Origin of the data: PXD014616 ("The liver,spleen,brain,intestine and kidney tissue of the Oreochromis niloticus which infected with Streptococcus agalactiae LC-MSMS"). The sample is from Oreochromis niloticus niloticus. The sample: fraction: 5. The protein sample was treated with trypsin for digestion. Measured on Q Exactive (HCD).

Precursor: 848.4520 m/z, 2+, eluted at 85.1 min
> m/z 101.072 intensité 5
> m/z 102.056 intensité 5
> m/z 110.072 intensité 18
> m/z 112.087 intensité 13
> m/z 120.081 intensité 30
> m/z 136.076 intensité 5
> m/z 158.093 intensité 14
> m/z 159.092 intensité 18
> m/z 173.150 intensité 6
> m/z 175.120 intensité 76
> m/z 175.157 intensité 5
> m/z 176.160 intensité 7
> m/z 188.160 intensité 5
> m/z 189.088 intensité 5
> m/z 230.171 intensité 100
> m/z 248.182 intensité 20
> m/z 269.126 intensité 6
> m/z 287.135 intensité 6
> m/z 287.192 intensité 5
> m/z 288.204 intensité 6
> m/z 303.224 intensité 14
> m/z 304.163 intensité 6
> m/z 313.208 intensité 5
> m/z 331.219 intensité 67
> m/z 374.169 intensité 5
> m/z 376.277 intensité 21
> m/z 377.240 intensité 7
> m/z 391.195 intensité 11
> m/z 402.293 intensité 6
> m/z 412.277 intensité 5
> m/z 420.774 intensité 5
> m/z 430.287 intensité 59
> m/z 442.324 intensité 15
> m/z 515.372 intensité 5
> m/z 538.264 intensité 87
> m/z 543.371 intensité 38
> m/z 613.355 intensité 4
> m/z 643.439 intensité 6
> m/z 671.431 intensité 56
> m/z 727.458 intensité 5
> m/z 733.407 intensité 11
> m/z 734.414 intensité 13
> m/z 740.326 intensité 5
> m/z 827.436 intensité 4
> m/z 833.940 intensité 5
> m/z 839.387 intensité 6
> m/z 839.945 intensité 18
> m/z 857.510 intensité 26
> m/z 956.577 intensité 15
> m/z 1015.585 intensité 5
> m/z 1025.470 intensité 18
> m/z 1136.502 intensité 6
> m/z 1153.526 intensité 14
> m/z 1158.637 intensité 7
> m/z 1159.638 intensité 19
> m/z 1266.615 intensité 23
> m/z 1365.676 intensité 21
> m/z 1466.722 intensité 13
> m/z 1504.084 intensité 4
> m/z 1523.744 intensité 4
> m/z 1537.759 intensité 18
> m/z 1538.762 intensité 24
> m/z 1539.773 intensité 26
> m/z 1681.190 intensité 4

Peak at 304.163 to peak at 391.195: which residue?
The peaks are 87.032 apart, matching serine (S) with residue mass 87.032.

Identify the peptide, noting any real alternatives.
(tmt)-TVIQWVSDFSER
Match confidence: 99%

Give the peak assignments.
175.12 -> y1; 304.16 -> y2; 391.20 -> y3; 538.26 -> y4; 740.33 -> y6; 839.39 -> y7; 1025.47 -> y8; 1153.53 -> y9; 1266.62 -> y10; 1365.68 -> y11; 331.22 -> b1; 430.29 -> b2; 543.37 -> b3; 671.43 -> b4; 857.51 -> b5; 956.58 -> b6; 1158.64 -> b8; 158.09 -> y1-17; 287.14 -> y2-17; 374.17 -> y3-17; 1136.50 -> y9-17; 412.28 -> b2-18; 303.22 -> a1; 402.29 -> a2; 515.37 -> a3; 643.44 -> a4; 839.95 -> parent-17^2; 101.07 -> imm Q; 102.06 -> imm E; 112.09 -> imm R-17; 120.08 -> imm F; 159.09 -> imm W; 230.17 -> whole tag

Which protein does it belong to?
Cytoplasmic dynein 1 heavy chain 1 (DYNC1H1, I3JBA9), residues 4469 to 4480.

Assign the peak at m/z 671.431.
What appears at m/z 671.431 is b4, namely the first 4 residues (TVIQ), charge 1+.

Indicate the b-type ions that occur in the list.
b1, b2, b3, b4, b5, b6 and b8.

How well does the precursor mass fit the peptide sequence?
Against the calculated m/z of 848.4488, the error is +3.8 ppm.